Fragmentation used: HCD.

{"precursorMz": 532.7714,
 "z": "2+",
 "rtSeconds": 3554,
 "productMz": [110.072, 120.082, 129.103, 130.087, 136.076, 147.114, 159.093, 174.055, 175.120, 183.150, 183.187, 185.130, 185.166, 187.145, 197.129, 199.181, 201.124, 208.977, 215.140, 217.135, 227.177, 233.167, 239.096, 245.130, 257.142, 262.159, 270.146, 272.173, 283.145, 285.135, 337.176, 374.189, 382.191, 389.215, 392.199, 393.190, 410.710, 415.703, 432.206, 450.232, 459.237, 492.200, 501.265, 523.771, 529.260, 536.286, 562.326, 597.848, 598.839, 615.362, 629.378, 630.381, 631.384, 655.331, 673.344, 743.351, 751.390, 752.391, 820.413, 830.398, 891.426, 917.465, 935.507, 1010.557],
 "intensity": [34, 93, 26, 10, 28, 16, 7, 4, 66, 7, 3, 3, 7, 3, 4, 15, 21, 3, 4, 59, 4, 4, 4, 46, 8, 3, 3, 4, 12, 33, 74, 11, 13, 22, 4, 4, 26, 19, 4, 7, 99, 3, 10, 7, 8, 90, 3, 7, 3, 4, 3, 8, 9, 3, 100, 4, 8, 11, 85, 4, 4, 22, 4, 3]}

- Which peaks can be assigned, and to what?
  y1 +R (175.120) | y3 +VD (389.215) | y4 +F (536.286) | y5 +H (673.344) | y5^2 (337.176) | y6 +F (820.413) | y6^2 (410.710) | y7 +P (917.465) | y7^2 (459.237) | b2 +FP (245.130) | b3 +F (392.199) | b4 +H (529.260) | y5-H2O (655.331) | y7-H2O^2 (450.232) | b3-H2O (374.189) | a2 (217.135) | a4 (501.265) | parent-H2O^2 (523.771) | internal FH-CO (257.142) | internal FH (285.135) | internal PFH (382.191) | internal FHF (432.206) | internal PFHFVD (743.351) | imm(H) (110.072) | imm(F) (120.082)

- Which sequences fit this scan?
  {"FPFHFVDR": "firm"}